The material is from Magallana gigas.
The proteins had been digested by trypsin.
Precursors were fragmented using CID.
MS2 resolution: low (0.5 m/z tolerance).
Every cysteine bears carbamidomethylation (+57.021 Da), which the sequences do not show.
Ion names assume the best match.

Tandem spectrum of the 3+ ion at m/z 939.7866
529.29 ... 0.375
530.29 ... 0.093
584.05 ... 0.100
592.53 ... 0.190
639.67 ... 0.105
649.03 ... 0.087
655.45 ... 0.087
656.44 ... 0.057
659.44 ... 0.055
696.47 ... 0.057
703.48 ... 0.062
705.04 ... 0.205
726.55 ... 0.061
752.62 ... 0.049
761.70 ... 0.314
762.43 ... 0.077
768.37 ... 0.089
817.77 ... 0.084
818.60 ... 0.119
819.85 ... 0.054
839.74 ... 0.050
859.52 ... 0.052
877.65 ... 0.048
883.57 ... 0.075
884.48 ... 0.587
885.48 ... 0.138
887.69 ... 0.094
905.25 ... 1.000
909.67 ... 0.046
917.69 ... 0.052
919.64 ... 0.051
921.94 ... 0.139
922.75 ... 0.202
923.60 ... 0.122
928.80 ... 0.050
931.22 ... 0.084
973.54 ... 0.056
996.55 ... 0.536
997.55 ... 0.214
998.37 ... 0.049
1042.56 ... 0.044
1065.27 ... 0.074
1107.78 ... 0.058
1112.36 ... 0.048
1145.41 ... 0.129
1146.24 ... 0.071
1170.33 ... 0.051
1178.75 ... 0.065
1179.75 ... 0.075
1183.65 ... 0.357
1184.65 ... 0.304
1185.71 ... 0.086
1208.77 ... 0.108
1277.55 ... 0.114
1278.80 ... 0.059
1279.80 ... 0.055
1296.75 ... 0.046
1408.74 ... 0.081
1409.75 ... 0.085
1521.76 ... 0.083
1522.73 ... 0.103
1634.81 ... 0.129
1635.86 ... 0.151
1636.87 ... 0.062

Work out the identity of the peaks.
{"y4": 529.29, "y7 +DSQ": 859.52, "y8 +N": 973.54, "y10 +PL": 1183.65, "y10^2": 592.53, "y11 +L": 1296.75, "y11^2": 649.03, "y12 +I": 1409.75, "y16^2": 921.94, "b6": 659.44, "b12": 1277.55, "b12^2": 639.67, "b13 +M": 1408.74, "b13^2": 705.04, "b14 +I": 1521.76, "b14^2": 761.70, "b15 +L": 1634.81, "b15^2": 817.77, "b21^2": 1145.41, "y10 M+1": 1184.65, "b15 M+1": 1635.86}

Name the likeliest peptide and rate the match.
TPSFPEPYGSDVMILPLNDSQPQER (confidence 99%)

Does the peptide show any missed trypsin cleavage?
Missed sites: 0.